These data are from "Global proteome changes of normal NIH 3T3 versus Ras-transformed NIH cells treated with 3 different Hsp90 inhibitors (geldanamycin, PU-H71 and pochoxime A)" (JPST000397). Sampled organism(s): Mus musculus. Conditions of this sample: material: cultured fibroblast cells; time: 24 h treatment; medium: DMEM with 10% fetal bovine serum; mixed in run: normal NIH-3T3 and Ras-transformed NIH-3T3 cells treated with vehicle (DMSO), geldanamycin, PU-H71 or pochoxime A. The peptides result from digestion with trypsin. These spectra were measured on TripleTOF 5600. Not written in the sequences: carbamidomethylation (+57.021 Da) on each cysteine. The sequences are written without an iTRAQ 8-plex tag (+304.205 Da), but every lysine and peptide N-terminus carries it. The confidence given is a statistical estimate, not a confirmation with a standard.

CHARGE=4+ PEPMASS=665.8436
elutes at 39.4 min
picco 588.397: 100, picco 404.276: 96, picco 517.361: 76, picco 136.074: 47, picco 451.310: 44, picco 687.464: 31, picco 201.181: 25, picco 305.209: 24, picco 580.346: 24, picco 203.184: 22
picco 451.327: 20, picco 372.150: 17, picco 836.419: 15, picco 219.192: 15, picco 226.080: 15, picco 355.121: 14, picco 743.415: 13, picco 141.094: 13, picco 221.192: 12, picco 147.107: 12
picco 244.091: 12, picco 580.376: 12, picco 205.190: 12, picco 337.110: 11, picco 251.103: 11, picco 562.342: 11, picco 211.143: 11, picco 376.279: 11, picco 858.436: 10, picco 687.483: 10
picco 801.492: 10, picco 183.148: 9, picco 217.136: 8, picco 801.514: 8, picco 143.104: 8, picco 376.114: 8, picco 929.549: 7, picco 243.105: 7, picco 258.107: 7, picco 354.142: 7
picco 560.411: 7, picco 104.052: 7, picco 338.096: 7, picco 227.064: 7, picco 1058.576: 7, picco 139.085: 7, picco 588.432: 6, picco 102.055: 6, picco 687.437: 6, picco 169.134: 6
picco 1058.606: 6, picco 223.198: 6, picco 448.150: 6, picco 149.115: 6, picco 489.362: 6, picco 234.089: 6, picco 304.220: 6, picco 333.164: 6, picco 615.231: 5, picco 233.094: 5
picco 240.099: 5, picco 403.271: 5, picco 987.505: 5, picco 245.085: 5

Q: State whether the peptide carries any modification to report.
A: No, there is none to report.

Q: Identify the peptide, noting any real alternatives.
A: VLAVNQENEQLMEDYEK (99%)

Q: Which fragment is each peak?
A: imm E at 102.055, imm M at 104.052, imm Y at 136.074, internal EN-H2O at 226.080, internal NQ at 243.105, internal EN at 244.091, internal QE at 258.107, whole tag at 305.209, internal NQE at 372.150, internal MED at 376.114, a1 at 376.279, b1 at 404.276, y1 at 451.310, a2 at 489.362, b2 at 517.361, a3 at 560.411, y2-H2O at 562.342, y2 at 580.346, b3 at 588.397, b4 at 687.464, y3 at 743.415, b5 at 801.514, y4 at 858.436, b6 at 929.549, y5 at 987.505, b7 at 1058.606

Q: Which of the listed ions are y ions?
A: y1, y2, y3, y4 and y5.

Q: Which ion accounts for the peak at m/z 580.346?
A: Ion y2 is the peak at m/z 580.346: the last 2 residues (EK), charge 1+.

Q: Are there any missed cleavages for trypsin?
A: Zero missed sites.